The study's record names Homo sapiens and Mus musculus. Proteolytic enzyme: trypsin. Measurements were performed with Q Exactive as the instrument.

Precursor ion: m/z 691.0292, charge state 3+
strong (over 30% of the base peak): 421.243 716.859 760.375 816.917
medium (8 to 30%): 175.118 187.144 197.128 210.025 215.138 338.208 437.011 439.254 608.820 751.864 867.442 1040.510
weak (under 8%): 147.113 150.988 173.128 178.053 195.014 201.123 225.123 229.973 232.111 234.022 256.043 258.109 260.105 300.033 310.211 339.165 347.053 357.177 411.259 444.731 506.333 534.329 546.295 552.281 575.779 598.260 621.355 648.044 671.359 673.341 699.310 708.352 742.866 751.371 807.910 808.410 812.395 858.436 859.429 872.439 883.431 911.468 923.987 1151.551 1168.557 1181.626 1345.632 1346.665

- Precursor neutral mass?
  2070.066 Da, which is the difference m/z − 1.00728 multiplied by 3.

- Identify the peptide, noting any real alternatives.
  {"(pyro)-QLLTLSSELSQARDENKR": "secure, 99%"}

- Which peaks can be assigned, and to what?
  760.38 y_13^2+ | 816.92 y_14^2+ | 421.24 b_4-18 | 716.86 y_12^2+ | 867.44 y_15^2+ | 439.25 b_4 | 187.14 LT-28 internal | 215.14 LT internal | 175.12 y_1 | 608.82 y_10^2+ | 197.13 a_2 | 751.86 y_13-17^2+ | 338.21 b_3 | 673.34 y_11^2+ | 534.33 b_5-18 | 546.30 y_4 | 808.41 y_14-17^2+ | 310.21 a_3 | 751.37 y_13-18^2+ | 858.44 y_15-18^2+ | 201.12 LS internal | 552.28 y_9^2+ | 807.91 y_14-18^2+ | 173.13 LS-28 internal | 225.12 b_2 | 411.26 a_4 | 621.36 b_6-18 | 923.99 y_16^2+ | 708.35 y_12-17^2+ | 444.73 y_7^2+

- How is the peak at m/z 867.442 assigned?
  m/z 867.442 corresponds to y_15^2+, i.e. the last 15 residues (TLSSELSQARDENKR), charge 2+.

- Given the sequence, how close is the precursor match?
  From the calculated m/z, 691.0308, an error of -2.3 ppm follows.